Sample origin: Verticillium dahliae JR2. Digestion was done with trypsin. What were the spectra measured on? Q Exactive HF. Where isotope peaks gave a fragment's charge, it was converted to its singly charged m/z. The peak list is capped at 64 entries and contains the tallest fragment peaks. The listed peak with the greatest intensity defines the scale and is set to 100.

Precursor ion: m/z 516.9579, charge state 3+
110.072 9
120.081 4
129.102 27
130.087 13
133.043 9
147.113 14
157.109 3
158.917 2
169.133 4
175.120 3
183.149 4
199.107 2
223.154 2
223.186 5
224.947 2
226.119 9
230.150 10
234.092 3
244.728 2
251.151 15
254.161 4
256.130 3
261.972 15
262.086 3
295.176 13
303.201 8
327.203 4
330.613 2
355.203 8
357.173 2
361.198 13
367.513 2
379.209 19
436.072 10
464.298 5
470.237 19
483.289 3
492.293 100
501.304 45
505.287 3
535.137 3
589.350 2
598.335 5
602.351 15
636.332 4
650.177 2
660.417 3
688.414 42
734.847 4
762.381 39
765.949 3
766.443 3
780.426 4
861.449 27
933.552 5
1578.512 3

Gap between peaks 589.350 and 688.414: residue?
The gap amounts to 99.064; the matching residue is valine (V) at residue mass 99.068.

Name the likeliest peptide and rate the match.
HLQLPVVC[+57.0215]TPTGVK
Probability correct: 0.99

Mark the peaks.
110.072: Imm-H
129.102: y1-H2O
130.087: y1-NH3
133.043: Imm-C(cam)
147.113: y1
199.107: internal TP
223.154: a2
234.092: internal C[+57.0215]T-CO
251.151: b2
256.130: internal PTG
262.086: internal C[+57.0215]T
295.176: b5^2
303.201: y3
361.198: b3-H2O
379.209: b3
464.298: a4
483.289: y5-H2O
492.293: b4
501.304: y5
589.350: b5
602.351: y6
660.417: a6
688.414: b6
762.381: y7
861.449: y8

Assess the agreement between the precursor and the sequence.
Since the calculated m/z is 516.9571, the error works out to +1.6 ppm.